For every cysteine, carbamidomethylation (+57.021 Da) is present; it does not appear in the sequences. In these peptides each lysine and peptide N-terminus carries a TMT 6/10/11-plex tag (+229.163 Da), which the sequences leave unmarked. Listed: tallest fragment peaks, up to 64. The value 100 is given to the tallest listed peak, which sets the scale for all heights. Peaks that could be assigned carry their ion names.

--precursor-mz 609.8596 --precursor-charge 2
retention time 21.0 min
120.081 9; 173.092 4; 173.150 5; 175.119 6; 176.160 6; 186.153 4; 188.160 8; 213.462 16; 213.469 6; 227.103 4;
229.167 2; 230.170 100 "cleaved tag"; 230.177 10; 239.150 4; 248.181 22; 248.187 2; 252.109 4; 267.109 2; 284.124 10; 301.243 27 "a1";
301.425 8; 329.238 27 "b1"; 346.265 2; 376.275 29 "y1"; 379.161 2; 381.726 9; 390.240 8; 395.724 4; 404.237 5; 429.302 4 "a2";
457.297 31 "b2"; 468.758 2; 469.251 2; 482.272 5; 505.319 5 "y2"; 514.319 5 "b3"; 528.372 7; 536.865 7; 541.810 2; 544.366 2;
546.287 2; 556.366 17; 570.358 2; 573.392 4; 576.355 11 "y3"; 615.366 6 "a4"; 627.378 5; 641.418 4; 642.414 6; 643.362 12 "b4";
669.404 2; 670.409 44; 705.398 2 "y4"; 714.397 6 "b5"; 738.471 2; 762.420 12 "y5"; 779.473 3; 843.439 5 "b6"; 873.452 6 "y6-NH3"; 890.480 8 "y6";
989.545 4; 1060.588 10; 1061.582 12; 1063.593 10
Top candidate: VQGEAQ(deam)K
Estimated confidence: 99%
Share of listed intensity explained: 48% | Cleavages seen: 6 of 6 | Precursor neutral mass: 1217.705 Da | Order taken from the database: none

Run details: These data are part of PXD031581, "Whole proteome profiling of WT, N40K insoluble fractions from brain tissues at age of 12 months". The origin of the sample is Mus musculus. Insoluble proteome of hippocampus from 12-month-old wild-type and N40K transgenic mice (splicing-related Alzheimer's disease model) was profiled to find protein changes in insoluble fractions. Samples were TMT-multiplexed and fractionated by basic pH reverse-phase chromatography before LC-MS/MS. Conditions of this sample: run type: fraction series; material: hippocampus; time: 12 months of age; extract: RIPA-insoluble fraction (8 M urea, 2% SDS); tmt mix: wild type and N40K transgenic; fraction: 30. The proteins had been digested by trypsin. Instrument: Q Exactive HF; fragmentation: HCD.